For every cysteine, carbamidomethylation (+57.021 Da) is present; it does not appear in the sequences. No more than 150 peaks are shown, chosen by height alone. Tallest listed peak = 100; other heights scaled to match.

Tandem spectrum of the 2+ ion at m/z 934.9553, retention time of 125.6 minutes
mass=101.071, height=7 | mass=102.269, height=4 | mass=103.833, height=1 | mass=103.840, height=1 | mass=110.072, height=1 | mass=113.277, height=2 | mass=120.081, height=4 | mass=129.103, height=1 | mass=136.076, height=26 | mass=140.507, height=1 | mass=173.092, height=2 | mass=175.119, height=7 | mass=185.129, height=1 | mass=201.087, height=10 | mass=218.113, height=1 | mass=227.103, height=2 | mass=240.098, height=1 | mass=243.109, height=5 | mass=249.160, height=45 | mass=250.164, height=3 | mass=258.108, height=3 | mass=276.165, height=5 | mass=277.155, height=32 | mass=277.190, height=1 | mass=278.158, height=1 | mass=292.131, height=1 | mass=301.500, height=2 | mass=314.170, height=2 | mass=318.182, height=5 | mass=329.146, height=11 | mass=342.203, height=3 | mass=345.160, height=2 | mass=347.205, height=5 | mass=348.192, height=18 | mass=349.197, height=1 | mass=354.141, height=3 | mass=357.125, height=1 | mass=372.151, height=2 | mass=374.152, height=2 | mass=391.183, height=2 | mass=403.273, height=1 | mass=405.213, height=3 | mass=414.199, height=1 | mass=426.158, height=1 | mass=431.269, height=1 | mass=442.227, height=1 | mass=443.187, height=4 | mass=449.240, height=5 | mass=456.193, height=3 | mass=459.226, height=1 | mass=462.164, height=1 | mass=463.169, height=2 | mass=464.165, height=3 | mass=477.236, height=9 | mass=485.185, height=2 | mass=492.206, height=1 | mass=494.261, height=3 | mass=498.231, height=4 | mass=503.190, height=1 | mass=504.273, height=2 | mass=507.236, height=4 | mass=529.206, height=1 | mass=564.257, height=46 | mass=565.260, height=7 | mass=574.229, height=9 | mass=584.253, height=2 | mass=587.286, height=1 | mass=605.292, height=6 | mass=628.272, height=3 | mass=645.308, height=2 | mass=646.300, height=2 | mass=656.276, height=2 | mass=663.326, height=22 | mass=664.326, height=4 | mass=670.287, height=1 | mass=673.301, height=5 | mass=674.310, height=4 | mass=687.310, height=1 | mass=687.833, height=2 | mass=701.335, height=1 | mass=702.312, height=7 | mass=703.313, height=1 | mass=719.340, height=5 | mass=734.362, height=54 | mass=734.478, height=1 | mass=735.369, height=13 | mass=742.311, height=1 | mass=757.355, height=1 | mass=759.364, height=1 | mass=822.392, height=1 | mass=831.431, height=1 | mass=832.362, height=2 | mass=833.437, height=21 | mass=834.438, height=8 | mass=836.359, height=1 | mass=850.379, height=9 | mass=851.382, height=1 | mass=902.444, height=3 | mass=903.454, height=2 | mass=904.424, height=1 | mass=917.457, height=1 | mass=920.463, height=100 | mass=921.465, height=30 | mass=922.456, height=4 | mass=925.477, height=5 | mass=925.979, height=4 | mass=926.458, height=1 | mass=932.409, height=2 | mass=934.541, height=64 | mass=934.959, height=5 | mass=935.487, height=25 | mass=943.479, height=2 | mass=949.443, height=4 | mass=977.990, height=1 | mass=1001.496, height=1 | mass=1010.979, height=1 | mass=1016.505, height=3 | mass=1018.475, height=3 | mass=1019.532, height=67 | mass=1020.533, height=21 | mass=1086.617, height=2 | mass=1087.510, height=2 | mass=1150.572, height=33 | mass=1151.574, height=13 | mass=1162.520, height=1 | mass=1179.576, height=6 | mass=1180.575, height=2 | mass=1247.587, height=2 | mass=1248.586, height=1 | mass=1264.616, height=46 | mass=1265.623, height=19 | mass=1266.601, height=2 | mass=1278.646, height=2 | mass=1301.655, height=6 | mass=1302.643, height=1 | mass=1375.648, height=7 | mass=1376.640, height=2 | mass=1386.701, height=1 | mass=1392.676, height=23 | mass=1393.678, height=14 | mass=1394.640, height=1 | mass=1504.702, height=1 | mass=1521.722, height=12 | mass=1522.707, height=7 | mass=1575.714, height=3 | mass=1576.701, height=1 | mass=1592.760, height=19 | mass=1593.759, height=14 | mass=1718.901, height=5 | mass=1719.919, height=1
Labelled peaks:
imm Q 101.07
imm Y 136.08
AT internal 173.09
y1 175.12
IA internal 185.13
AE internal 201.09
EQ-18 internal 240.10
QN internal 243.11
a2 249.16
a2 iso1 250.16
EQ internal 258.11
y2 276.17
b2 277.16
b2 iso1 278.16
IAE internal 314.17
AEQ internal 329.15
NMV internal 345.16
y3 347.21
b3 348.19
b3 iso1 349.20
EQN-18 internal 354.14
EQN internal 372.15
QNM internal 374.15
IAEQ internal 442.23
AEQN internal 443.19
a4 449.24
b4-18 459.23
b4 477.24
EQNM internal 503.19
y4 507.24
y5 564.26
y5 iso1 565.26
b5-18 587.29
b5 605.29
y6-18 645.31
y6-17 646.30
y6 663.33
y6 iso1 664.33
y13-18^2 687.83
b6-17 702.31
b6-17 iso1 703.31
b6 719.34
y7 734.36
y7 iso1 735.37
b7-18 832.36
y8 833.44
y8 iso1 834.44
b7 850.38
b7 iso1 851.38
y9 920.46
y9 iso1 921.47
p^2 934.96
b8 949.44
b9-18 1018.48
y10 1019.53
y10 iso1 1020.53
y11 1150.57
y11 iso1 1151.57
y12-17 1247.59
y12-17 iso1 1248.59
y12 1264.62
y12 iso1 1265.62
y13-17 1375.65
y13-17 iso1 1376.64
y13 1392.68
y13 iso1 1393.68
b14-18 1504.70
y14 1521.72
y15 1592.76
y15 iso1 1593.76
Possible sequences:
1. YIAEQNMVSVAVGCATR	0.99
Modified residues: only the fixed ones
Theoretical neutral mass: 1867.8921 Da
Matched intensity: 77%
Protein's organism: Gallus gallus
Precursor neutral mass: 1867.896 Da

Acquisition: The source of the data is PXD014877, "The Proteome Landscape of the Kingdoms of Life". Sample details: organism: Gallus gallus; fraction: high-pH fraction 7. Protease: trypsin. Instrument: Q Exactive, HCD.